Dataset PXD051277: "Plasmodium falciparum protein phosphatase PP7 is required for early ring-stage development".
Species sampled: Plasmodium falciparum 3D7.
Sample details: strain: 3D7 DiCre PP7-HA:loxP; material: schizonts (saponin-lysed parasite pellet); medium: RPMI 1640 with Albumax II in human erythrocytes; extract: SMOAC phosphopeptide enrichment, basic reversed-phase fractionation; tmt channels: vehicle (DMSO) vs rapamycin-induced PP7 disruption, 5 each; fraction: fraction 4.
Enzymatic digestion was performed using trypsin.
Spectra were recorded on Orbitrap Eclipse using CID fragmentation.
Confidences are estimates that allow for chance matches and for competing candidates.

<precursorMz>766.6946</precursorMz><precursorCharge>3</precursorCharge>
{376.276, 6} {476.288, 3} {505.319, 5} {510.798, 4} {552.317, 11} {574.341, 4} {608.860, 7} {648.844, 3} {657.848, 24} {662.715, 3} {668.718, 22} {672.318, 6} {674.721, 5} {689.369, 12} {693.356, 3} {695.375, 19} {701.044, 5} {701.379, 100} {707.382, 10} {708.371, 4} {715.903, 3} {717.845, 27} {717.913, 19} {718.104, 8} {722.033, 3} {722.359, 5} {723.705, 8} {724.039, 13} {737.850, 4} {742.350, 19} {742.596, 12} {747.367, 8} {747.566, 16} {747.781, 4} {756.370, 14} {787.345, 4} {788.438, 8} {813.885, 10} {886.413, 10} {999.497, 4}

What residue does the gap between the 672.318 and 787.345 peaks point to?
Gap 115.027: aspartate (D), residue mass 115.027.

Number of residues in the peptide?
It contains 12 residues.

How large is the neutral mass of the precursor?
Take the m/z, subtract 1.00728, multiply what remains by 3, and you get 2297.062 Da.

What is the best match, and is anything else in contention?
[TMT6plex]-K[TMT6plex]YSNS[Phospho]T[Phospho]IVDS[Phospho]EK[TMT6plex]
Posterior probability: 85%
Close rivals: [TMT6plex]-K[TMT6plex]YS[Phospho]NST[Phospho]IVDS[Phospho]EK[TMT6plex] (confidence 10%)

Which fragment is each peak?
mz,ion
376.276,y1
505.319,y2
672.318,y3
787.345,y4
886.413,y5
999.497,y6
476.288,b4 2+
756.370,b8 2+
813.885,b9 2+
574.341,y3-H3PO4
689.369,y4-H3PO4
788.438,y5-H3PO4
510.798,b5-H3PO4 2+
657.848,b7-H3PO4 2+
707.382,b8-H3PO4 2+
747.367,b8-H2O 2+

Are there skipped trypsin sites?
After K1; 1 in total.

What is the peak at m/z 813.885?
Ion b9 2+ is the peak at m/z 813.885: the first 9 residues (KYSNSTIVD), charge 2+.

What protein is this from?
Inner membrane complex protein 1f, putative (PF3D7_1351700, A0A5K1K988), residues 1065 to 1076.